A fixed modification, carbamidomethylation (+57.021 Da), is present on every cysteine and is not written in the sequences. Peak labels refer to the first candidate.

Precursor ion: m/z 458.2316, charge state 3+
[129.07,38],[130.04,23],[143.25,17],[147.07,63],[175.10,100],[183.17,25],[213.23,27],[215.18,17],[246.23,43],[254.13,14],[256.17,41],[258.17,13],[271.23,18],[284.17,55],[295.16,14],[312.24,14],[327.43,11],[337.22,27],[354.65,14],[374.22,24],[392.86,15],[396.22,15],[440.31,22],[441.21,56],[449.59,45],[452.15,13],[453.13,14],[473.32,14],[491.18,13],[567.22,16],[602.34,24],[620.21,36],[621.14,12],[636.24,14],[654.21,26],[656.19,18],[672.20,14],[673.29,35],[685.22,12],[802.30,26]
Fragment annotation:
ion	m/z
y1 +K	147.07
y4 +SEQ	491.18
y4(2+)	246.23
y5 +E	620.21
b2 +RP	254.13
b4 +QA	453.13
b5 +N	567.22
b5(2+)	284.17
b6 +S	654.21
y2-NH3	258.17
b6-H2O	636.24
a1 or y1-H2O	129.07
y5 isotope	621.14
Proposed sequence: RPQANSVESEQK
Confidence: 0.99
Molecular formula: C55H93N19O22
Mass error: -0.9 ppm
Backbone bonds with an ion: 7 of 11
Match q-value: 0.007
Source protein: Serine/threonine-protein kinase MARK1 (MARK1, Q9P0L2)
Protein's organism: Homo sapiens
Measured neutral mass: 1371.673 Da

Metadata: Species listed for the study: Homo sapiens and Human coronavirus OC43. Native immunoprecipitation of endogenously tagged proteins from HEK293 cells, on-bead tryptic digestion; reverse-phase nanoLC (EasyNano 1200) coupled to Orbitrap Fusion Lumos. Recorded for this sample: strain: HEK293; material: cells. The proteins had been digested by trypsin. Spectra from Orbitrap Fusion Lumos, fragmentation method HCD. Fragment m/z values are accurate only to about 0.5.